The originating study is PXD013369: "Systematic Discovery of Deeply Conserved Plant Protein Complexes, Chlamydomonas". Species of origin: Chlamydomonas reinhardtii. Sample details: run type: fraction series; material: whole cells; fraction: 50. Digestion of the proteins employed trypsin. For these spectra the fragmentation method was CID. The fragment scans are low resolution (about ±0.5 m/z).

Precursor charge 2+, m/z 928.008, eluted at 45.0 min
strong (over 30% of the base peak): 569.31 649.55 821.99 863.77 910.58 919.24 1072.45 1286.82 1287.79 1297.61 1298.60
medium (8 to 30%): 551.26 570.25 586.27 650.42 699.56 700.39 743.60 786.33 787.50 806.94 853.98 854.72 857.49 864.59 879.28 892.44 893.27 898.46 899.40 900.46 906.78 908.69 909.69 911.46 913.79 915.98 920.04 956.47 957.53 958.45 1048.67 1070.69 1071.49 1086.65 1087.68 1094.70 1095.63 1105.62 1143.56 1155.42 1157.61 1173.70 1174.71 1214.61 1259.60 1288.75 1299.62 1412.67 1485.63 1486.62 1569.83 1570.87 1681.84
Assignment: ERPADLSPPATAVYLVR (prob. 99%)
Modifications: none; Molecular formula: C83H135N23O25; Calculated mass: 1853.9999 Da; Explained intensity: 38%; Bond coverage: 7 of 16; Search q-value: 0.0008; Protein match: ribonuclease Z (CHLRE_01g039900v5, A0A2K3E7B1); Protein positions: 246-262; Organism: Chlamydomonas reinhardtii; Measured neutral mass: 1854.001 Da
Peak identities: 649.55 y5 | 892.44 y8 | 1086.65 y10 | 1173.70 y11 | 1286.82 y12 | 1569.83 y15 | 863.77 y16²⁺ | 569.31 b5 | 551.26 b5-H2O | 919.24 parent-H2O²⁺ | 570.25 b5 iso1 | 650.42 y5 iso1 | 1087.68 y10 iso1 | 1174.71 y11 iso1 | 1287.79 y12 iso1 | 1570.87 y15 iso1